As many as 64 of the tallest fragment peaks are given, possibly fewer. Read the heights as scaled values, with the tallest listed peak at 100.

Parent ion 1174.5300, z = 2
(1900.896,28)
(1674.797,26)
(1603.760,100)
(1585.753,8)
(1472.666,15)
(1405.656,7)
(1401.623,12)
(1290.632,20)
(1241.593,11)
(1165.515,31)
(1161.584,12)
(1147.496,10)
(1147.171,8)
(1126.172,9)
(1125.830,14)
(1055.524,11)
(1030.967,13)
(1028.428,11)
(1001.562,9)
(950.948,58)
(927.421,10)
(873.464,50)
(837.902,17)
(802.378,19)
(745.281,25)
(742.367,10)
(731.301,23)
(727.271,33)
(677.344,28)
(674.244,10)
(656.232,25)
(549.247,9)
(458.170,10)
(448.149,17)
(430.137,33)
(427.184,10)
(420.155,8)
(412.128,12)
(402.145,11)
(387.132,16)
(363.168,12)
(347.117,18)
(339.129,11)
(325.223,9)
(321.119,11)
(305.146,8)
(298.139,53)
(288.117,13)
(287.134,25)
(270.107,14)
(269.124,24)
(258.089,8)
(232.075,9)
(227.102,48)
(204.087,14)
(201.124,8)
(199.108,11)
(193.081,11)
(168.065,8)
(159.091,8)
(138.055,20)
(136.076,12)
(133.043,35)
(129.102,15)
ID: EGTC[Carbamidomethyl]PEAPTDEC[Carbamidomethyl]KPVKWC[Carbamidomethyl]AL - probable
PTMs: carbamidomethylation on C4, carbamidomethylation on C12 and carbamidomethylation on C18; Precursor error: +7.3 ppm; Matched intensity: 74%; Bond coverage: 12 of 19; Source protein: Serotransferrin (TF, P02787); Protein's organism: Homo sapiens; Observed mass: 2347.045 Da
Assigned peaks: 133.043 [Imm-C(cam)]; 159.091 [Imm-W]; 199.108 [int(PT)]; 227.102 [int(PE)]; 232.075 [int(C[Carbamidomethyl]A)]; 258.089 [int(C[Carbamidomethyl]P)]; 270.107 [b(3)-H2O]; 288.117 [b(3)]; 298.139 [int(PEA)]; 325.223 [int(KPV)]; 347.117 [int(WC[Carbamidomethyl])]; 363.168 [y(3)]; 387.132 [int(C[Carbamidomethyl]PE)]; 420.155 [a(4)]; 430.137 [b(4)-H2O]; 448.149 [b(4)]; 458.170 [int(C[Carbamidomethyl]PEA)]; 549.247 [y(4)]; 656.232 [b(6)-H2O]; 674.244 [b(6)]; 677.344 [y(5)]; 727.271 [b(7)-H2O]; 731.301 [int(PTDEC[Carbamidomethyl]K)]; 742.367 [int(PVKWC[Carbamidomethyl]A)]; 745.281 [b(7)]; 802.378 [y(13)++]; 837.902 [y(14)++]; 873.464 [y(7)]; 950.948 [y(16)++]; 1001.562 [y(8)]; 1030.967 [y(17)++]; 1161.584 [y(9)]; 1165.515 [prec-H2O++]; 1290.632 [y(10)]; 1405.656 [y(11)]; 1585.753 [y(13)-H2O]; 1603.760 [y(13)]; 1674.797 [y(14)]; 1900.896 [y(16)]

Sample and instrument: The sample is from Homo sapiens. Sample details: material: urine; clinical group: healthy; extract: protein fraction (ultrafiltration retentate, digested); fraction: fraction 6; method: LC-MS/MS, Q Exactive. Acquired with HCD fragmentation.